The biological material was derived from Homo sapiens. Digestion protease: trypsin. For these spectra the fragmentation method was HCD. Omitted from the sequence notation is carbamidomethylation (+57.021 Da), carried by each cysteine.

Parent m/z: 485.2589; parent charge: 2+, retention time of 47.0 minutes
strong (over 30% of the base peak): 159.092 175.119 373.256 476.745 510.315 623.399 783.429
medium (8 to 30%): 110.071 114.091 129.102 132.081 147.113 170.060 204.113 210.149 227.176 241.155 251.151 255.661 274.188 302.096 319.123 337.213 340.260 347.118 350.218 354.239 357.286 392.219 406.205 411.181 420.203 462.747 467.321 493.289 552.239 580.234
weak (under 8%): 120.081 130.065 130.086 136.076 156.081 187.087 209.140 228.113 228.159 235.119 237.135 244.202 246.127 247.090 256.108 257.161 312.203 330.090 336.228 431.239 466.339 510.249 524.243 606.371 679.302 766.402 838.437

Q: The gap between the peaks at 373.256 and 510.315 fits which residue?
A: The gap amounts to 137.059; the matching residue is histidine (H) at residue mass 137.059.

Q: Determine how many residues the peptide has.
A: Length: 7 residues.

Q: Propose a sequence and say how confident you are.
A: WCLHVVR (secure, 99%)

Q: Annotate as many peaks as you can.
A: 110.071 Imm-H, 159.092 Imm-W, 175.119 y1, 209.140 int. HV-CO, 237.135 int. HV, 251.151 int. LH, 255.661 y4++, 257.161 y2-NH3, 274.188 y2, 312.203 y5++, 319.123 a2, 347.118 b2, 350.218 int. LHV, 373.256 y3, 392.219 y6++, 411.181 int. CLH, 476.745 parent-NH3++, 493.289 y4-NH3, 510.249 int. CLHV, 510.315 y4, 606.371 y5-NH3, 623.399 y5, 766.402 y6-NH3, 783.429 y6

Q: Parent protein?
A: Myotubularin-related protein 5 (SBF1, O95248), residues 385 to 391.